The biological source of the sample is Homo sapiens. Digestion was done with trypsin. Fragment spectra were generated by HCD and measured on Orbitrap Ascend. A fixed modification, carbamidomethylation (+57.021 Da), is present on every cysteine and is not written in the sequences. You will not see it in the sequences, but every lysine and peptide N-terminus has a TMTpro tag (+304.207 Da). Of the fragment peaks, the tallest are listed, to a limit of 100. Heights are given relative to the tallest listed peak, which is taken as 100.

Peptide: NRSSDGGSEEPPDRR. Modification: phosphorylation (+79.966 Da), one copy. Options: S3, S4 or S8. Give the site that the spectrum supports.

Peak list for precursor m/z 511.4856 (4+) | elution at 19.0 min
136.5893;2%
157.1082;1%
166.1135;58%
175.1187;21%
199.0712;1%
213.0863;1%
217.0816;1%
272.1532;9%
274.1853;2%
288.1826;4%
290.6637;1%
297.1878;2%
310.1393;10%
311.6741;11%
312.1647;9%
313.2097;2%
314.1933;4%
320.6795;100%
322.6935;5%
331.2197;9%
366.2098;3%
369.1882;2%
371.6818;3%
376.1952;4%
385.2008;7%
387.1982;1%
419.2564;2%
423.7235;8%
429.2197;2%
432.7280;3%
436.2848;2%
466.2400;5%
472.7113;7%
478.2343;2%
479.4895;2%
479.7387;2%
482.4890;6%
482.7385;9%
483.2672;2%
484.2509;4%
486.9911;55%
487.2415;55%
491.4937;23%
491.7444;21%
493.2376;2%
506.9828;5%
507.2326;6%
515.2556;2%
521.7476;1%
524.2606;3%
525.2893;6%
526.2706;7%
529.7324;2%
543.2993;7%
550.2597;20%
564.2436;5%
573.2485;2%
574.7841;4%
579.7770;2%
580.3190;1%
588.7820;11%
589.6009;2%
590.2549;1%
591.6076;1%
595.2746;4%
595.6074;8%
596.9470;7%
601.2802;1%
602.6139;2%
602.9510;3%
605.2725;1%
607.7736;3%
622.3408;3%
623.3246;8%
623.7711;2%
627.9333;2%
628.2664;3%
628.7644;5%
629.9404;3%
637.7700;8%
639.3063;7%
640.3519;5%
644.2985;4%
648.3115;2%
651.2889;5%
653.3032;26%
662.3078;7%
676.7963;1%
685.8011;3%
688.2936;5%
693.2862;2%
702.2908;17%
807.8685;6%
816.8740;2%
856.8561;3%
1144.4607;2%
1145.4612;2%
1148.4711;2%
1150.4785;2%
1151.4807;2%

Fits S3, not S4: b3^2 at 371.6818 and y12^2 at 651.2889. Ion evidence (b5^2 at 472.7113, y10^2 at 550.2597 and y12^2 at 651.2889) fits S3, not S8. NRS[Phospho]SDGGSEEPPDRR, modified at S3.

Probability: 0.95
Annotated peaks: y1-H2O 157.11 | y2^2 166.11 | y1 175.12 | internal SE-H2O 199.07 | internal PD 213.09 | internal SE 217.08 | y4^2 272.15 | b2^2 288.18 | internal PPD 310.14 | y5-H2O^2 311.67 | y5-NH3^2 312.16 | y2-H2O 313.21 | y2-NH3 314.19 | y5^2 320.68 | b3-H3PO4^2 322.69 | y2 331.22 | b4-H3PO4^2 366.21 | internal PDR 369.19 | b3^2 371.68 | y6-H2O^2 376.20 | y6^2 385.20 | b1 419.26 | b5-H3PO4^2 423.72 | y3-NH3 429.22 | internal PPDR 466.24 | b5^2 472.71 | prec-H3PO4^4 486.99 | prec-H3PO4^4 iso1 487.24 | y8^2 493.24 | prec-H2O^4 506.98 | prec-NH3^4 507.23 | y9^2 521.75 | b8-H3PO4^2 524.26 | y4-H2O 525.29 | y4-NH3 526.27 | b7^2 529.73 | y4 543.30 | y10^2 550.26 | b8-H2O^2 564.24 | b8^2 573.25 | b9-H3PO4^2 588.78 | y11^2 607.77 | y5-H2O 622.34 | y5-NH3 623.32 | b9-H2O^2 628.76 | b9^2 637.77 | y5 640.35 | y12^2 651.29 | b10-H3PO4^2 653.30 | y13-H3PO4^2 685.80 | b10-H2O^2 693.29 | b10^2 702.29 | b13-H3PO4^2 807.87 | b13^2 856.86